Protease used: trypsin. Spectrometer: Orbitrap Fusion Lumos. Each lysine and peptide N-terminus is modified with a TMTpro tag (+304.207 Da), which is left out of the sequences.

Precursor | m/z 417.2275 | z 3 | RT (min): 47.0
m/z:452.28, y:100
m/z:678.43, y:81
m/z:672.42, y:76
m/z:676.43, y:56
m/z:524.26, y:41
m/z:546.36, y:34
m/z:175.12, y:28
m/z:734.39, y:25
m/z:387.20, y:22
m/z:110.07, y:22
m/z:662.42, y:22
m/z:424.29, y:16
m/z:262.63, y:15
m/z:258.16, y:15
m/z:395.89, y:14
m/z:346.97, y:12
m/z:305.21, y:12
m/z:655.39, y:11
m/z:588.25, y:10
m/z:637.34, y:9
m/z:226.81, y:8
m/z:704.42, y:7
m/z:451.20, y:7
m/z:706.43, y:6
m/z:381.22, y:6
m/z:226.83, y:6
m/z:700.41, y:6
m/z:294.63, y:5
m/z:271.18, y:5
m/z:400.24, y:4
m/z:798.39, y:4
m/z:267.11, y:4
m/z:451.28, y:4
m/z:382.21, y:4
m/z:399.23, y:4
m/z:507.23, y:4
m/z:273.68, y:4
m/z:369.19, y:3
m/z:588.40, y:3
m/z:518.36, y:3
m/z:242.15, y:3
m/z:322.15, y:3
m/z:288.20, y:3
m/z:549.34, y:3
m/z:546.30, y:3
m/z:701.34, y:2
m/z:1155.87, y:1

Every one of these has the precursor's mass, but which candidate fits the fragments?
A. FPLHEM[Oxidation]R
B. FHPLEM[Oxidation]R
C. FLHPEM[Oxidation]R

A

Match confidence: 0.99
Identified fragments:
Imm-H: 110.07
y1: 175.12
y2-CH4SO: 258.16
y4-CH4SO++: 262.63
y4++: 294.63
cleaved tag: 305.21
y2: 322.15
y3-CH4SO: 387.20
precursor-CH4SO+++: 395.89
b4++: 400.24
a1: 424.29
y3: 451.20
b1: 452.28
y4-CH4SO: 524.26
b2: 549.34
y4: 588.25
y5-CH4SO: 637.34
b3: 662.42
y5: 701.34
y6-CH4SO: 734.39
y6: 798.39